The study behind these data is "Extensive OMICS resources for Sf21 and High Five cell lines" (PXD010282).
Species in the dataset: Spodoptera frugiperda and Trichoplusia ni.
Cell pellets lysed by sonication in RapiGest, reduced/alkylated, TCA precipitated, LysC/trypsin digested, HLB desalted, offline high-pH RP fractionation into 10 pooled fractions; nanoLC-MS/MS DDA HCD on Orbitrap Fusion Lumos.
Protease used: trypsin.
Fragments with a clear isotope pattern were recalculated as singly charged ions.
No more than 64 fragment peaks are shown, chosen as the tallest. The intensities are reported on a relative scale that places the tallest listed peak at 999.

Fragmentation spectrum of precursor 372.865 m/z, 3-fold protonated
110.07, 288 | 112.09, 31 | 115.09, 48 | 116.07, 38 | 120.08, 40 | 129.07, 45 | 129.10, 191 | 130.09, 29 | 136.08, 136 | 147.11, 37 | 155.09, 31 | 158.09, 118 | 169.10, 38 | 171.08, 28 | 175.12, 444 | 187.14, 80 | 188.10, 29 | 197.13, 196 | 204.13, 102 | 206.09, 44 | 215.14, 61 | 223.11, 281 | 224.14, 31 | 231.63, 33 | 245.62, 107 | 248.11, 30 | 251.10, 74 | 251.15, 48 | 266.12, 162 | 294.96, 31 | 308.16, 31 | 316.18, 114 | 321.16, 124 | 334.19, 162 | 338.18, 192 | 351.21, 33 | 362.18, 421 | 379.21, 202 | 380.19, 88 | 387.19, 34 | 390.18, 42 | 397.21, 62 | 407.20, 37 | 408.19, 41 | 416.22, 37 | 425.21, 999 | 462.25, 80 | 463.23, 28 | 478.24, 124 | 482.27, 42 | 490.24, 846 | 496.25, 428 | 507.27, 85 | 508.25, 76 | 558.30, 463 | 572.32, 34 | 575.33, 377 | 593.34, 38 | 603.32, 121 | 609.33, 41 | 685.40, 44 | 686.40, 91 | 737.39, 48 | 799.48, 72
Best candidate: ELHQIASYR (99%)
Modified residues: none
Formula: C49H77N15O15
Calculated mass: 1115.5724 Da
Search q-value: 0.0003
Residues whose order the peaks leave open: E1-H3
Fragment assignments: 110.07 Imm-H | 112.09 Imm-R-NH3 | 136.08 Imm-Y | 158.09 y1-NH3 | 175.12 y1 | 215.14 a2 | 223.11 internal-SY-CO | 245.62 b4-H2O++ | 251.10 internal-SY | 251.15 internal-LH | 266.12 internal-HQ | 321.16 y2-NH3 | 338.18 y2 | 362.18 b3-H2O | 379.21 internal-LHQ | 380.19 b3 | 407.20 y3-H2O | 408.19 y3-NH3 | 425.21 y3 | 478.24 y4-H2O | 490.24 b4-H2O | 496.25 y4 | 508.25 b4 | 603.32 b5-H2O | 609.33 y5 | 737.39 y6